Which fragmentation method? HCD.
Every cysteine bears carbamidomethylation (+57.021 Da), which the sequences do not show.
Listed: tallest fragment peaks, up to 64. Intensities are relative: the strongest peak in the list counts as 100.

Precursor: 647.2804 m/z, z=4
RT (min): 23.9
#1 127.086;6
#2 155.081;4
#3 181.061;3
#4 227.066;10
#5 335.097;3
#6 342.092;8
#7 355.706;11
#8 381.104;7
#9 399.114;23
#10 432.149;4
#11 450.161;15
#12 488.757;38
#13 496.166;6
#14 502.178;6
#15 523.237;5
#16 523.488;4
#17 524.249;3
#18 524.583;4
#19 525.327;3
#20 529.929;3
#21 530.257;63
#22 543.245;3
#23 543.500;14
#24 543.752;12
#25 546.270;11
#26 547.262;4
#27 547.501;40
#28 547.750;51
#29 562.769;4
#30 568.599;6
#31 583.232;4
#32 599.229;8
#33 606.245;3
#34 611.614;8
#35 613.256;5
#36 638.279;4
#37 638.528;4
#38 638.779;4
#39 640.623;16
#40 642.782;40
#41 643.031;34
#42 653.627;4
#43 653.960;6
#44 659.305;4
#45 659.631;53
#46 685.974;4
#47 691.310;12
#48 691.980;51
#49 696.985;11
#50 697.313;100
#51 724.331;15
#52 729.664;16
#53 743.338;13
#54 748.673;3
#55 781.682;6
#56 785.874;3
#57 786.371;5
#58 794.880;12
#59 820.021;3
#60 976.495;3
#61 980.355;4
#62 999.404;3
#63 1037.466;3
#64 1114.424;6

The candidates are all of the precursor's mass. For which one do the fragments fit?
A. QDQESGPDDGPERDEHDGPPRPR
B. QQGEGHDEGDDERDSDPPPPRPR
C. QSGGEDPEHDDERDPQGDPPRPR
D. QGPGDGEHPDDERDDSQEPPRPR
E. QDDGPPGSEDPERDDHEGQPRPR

Candidate E.

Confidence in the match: probable
Interpreted peaks: 525.33 [y4], 355.71 [y6^2], 488.76 [y8^2], 546.27 [y9^2], 794.88 [y13^2], 530.26 [y13^3], 568.60 [y14^3], 611.61 [y15^3], 640.62 [y16^3], 659.63 [y17^3], 1037.47 [y18^2], 691.98 [y18^3], 724.33 [y19^3], 743.34 [y20^3], 781.68 [y21^3], 820.02 [y22^3], 583.23 [b16^3], 785.87 [y13-H2O^2], 786.37 [y13-NH3^2], 227.07 [b2-NH3], 342.09 [b3-NH3], 399.11 [b4-NH3], 496.17 [b5-NH3], 980.36 [b10-H2O], 642.78 [precursor-H2O^4], 643.03 [precursor-NH3^4], 127.09 [internal GP-CO], 155.08 [internal GP], 613.26 [internal PERDD]